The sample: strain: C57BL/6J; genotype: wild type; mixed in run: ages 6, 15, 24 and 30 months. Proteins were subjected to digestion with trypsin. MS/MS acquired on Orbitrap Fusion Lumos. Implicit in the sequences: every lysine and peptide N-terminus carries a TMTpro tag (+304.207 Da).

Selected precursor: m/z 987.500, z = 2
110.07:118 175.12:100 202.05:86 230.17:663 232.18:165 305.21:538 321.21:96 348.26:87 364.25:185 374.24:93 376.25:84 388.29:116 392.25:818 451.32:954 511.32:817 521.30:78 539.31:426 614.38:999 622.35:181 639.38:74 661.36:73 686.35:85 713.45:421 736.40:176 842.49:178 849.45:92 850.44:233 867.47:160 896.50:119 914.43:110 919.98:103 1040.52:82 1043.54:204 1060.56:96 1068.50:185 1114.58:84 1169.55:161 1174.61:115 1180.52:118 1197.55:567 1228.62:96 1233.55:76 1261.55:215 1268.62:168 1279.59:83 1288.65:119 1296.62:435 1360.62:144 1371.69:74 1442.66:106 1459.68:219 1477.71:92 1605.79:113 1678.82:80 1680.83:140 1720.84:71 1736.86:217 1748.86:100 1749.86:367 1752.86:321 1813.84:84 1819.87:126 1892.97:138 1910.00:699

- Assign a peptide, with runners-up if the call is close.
  SFM[+15.9949]NNW[+31.9898]EVYK - 90%

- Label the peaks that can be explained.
  305.21: tag ion
364.25: a1+
392.25: b1+
451.32: y1+
511.32: a2+
521.30: b2-H2O+
539.31: b2+
614.38: y2+
622.35: b3-CH4SO+
686.35: b3+
713.45: y3+
736.40: b4-CH4SO+
842.49: y4+
850.44: b5-CH4SO+
914.43: b5+
1043.54: y5-NH3+
1060.56: y5+
1068.50: b6-CH4SO+
1174.61: y6+
1197.55: b7-CH4SO+
1233.55: a7+
1261.55: b7+
1288.65: y7+
1296.62: b8-CH4SO+
1360.62: b8+
1371.69: y8-CH4SO+
1459.68: b9-CH4SO+

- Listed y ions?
  y1, y2, y3, y4, y5, y6 and y7.

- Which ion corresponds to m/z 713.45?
  At m/z 713.45: y3+, corresponding to the last 3 residues (VYK), charge 1+.

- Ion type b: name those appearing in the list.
  b1, b2, b3, b5, b7 and b8.

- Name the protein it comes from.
  ATP-dependent 6-phosphofructokinase, muscle type (Pfkm, P47857), residues 377 to 386.